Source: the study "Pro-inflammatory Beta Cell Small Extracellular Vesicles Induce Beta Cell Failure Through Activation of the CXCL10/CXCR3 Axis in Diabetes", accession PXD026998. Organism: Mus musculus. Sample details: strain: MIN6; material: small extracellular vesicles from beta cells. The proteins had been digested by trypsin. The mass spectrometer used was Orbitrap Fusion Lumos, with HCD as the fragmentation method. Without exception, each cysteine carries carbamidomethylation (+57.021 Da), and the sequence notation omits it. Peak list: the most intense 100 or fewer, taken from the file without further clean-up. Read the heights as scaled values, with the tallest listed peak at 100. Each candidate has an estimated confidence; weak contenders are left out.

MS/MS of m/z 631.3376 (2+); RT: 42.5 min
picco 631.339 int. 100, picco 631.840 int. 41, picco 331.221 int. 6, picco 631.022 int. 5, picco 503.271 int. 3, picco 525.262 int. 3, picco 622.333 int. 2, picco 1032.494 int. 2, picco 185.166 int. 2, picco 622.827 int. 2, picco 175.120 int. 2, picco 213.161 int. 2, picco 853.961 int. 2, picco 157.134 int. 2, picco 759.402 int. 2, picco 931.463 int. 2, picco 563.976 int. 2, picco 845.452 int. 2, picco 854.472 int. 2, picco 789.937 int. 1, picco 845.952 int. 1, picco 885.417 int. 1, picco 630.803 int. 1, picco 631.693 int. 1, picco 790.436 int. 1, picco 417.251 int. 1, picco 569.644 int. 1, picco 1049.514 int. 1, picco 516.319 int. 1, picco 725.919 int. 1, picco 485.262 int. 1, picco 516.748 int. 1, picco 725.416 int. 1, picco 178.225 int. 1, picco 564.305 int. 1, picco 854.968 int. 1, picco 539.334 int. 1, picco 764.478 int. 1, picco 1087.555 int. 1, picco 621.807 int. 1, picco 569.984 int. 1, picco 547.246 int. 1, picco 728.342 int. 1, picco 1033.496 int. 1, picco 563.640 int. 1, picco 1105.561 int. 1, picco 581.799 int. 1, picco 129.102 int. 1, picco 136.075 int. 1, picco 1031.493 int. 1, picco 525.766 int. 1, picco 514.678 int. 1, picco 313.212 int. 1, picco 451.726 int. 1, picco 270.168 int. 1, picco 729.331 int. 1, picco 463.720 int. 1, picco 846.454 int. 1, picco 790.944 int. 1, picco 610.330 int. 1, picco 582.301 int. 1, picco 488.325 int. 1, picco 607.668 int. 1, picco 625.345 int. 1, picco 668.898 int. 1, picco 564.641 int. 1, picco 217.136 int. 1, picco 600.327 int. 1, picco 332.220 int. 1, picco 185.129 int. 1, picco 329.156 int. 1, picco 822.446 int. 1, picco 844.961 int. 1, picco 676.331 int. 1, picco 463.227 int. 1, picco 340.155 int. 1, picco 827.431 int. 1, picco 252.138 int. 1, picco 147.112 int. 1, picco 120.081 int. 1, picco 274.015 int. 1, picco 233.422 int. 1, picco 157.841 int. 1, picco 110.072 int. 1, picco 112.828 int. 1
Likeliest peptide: VIFGVQDGDRR (confident)
Modifications: none
Formula: C54H88N18O17
Calculated monoisotopic mass: 1260.6575 Da
Share of listed intensity explained: 80%
Cleavages seen: 8 of 10
Species: Bos taurus
Precursor neutral mass: 1260.661 Da
Peptide ends: one end was not made by the enzyme
Stretches of unproven order: Q6-D7, G8-D9
Ions assigned: 175.120 [y1] | 331.221 [y2] | 503.271 [y4] | 451.726 [y8++] | 1049.514 [y9] | 525.262 [y9++] | 581.799 [y10++] | 213.161 [b2] | 417.251 [b4] | 516.319 [b5] | 759.402 [b7] | 931.463 [b9] | 1087.555 [b10] | 313.212 [y2-H2O] | 485.262 [y4-H2O] | 728.342 [y6-H2O] | 729.331 [y6-NH3] | 885.417 [y8-NH3] | 1032.494 [y9-NH3] | 516.748 [y9-NH3++] | 185.166 [a2] | 488.325 [a5] | 622.333 [precursor-H2O++] | 622.827 [precursor-NH3++] | 631.339 [precursor++] | 329.156 [int(GDR)] | 120.081 [imm(F)] | 525.766 [y9++ iso1] | 582.301 [y10++ iso1] | 631.840 [precursor++ iso1] | 1033.496 [y9-NH3 iso1]